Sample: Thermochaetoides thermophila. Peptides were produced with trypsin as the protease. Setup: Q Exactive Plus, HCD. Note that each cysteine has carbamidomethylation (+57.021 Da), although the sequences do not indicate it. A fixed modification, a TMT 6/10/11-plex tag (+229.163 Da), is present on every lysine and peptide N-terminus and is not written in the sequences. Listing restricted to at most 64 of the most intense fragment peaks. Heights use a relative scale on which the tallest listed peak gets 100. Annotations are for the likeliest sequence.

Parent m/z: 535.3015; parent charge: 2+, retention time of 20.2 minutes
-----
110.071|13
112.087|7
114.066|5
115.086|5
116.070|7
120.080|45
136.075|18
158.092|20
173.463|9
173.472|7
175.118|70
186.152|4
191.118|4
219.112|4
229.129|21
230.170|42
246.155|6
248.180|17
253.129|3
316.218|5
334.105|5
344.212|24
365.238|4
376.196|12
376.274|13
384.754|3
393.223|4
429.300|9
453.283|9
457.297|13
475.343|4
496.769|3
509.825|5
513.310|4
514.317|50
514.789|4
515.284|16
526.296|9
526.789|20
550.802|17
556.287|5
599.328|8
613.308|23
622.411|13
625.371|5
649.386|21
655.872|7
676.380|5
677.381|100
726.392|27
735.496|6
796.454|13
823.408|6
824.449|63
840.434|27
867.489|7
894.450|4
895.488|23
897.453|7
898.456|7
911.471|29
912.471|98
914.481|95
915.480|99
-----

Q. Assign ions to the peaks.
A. 175.118 = y1 +R; 246.155 = y2 +A; 393.223 = y3 +F; 556.287 = y4 +Y; 613.308 = y5 +G; 726.392 = y6 +L; 344.212 = b1 +N; 457.297 = b2 +L; 514.317 = b3 +G; 677.381 = b4 +Y; 824.449 = b5 +F; 895.488 = b6 +A; 158.092 = y1-NH3; 229.129 = y2-NH3; 376.196 = y3-NH3; 316.218 = a1; 429.300 = a2; 649.386 = a4; 796.454 = a5; 867.489 = a6; 526.296 = parent-H2O++; 526.789 = parent-NH3++; 191.118 = int. FA-CO; 219.112 = int. FA; 112.087 = imm. R-NH3; 120.080 = imm. F; 136.075 = imm. Y; 230.170 = cleaved tag

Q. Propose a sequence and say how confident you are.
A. NLGYFAR (confident)